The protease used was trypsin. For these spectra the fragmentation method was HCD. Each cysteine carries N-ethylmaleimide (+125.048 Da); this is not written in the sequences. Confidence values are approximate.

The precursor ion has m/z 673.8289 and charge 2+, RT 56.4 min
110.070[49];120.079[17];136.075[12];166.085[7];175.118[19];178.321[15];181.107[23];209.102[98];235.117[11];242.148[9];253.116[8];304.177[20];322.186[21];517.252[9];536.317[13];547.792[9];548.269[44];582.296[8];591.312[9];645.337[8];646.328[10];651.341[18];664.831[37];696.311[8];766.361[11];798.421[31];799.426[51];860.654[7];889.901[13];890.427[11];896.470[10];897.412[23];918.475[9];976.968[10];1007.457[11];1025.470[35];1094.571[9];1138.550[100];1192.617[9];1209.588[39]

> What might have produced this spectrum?
HALQMDDLTFR - confident

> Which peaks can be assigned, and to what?
y9 (1138.55); b2 (209.10); Imm-H (110.07); y10 (1209.59); p-H2O^2 (664.83); b9 (1025.47); a2 (181.11); y7 (897.41); b3 (322.19); b3-H2O (304.18); y1 (175.12); y5 (651.34); Imm-F (120.08); y4 (536.32); b9-H2O (1007.46); y6 (766.36); int. LQ (242.15); b6 (696.31)

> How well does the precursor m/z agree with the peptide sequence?
m/z (calc) = 673.8297; error = -1.2 ppm.

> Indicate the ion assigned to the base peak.
It is y9 at m/z 1138.550: the last 9 residues (LQMDDLTFR), charge 1+.

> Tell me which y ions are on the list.
y1, y4, y5, y6, y7, y9 and y10.

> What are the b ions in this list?
b2, b3, b6 and b9.